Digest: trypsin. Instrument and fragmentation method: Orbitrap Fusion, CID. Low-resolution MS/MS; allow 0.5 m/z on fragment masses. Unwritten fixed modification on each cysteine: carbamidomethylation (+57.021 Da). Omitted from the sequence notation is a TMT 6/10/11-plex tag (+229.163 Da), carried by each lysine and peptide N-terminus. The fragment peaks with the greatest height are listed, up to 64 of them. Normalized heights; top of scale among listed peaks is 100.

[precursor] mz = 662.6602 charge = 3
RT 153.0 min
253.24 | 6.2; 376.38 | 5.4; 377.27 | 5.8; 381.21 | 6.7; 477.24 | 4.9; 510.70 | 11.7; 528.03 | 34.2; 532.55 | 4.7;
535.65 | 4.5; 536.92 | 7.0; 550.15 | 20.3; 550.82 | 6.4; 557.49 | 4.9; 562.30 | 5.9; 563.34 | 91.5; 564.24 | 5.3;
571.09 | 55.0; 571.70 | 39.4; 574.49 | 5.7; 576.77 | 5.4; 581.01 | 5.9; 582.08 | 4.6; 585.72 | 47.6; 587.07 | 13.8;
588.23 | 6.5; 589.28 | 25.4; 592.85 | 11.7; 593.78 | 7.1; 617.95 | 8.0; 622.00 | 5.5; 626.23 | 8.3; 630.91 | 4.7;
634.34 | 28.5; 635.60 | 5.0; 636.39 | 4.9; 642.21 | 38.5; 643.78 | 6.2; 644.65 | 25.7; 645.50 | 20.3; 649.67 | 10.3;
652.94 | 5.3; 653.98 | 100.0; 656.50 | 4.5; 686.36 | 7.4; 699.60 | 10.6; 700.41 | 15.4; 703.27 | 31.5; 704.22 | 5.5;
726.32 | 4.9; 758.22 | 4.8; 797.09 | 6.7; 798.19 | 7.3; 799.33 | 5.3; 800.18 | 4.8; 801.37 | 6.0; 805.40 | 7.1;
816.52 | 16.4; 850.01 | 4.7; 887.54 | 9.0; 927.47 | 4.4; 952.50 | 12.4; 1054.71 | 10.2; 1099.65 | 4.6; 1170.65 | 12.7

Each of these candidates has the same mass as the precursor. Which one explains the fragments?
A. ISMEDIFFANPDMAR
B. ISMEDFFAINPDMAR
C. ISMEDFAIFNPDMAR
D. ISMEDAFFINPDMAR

Choice B (ISMEDFFAINPDMAR).

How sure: very strong
Ions assigned:
- 377.27: y3 +MAR
- 589.28: y5 +PD
- 703.27: y6 +N
- 816.52: y7 +I
- 887.54: y8 +A
- 805.40: b5
- 952.50: b6 +F
- 1099.65: b7 +F
- 550.15: b7^2
- 1170.65: b8 +A
- 585.72: b8^2
- 642.21: b9^2 +I
- 699.60: b10^2 +N
- 686.36: y6-NH3
- 704.22: y6 isotope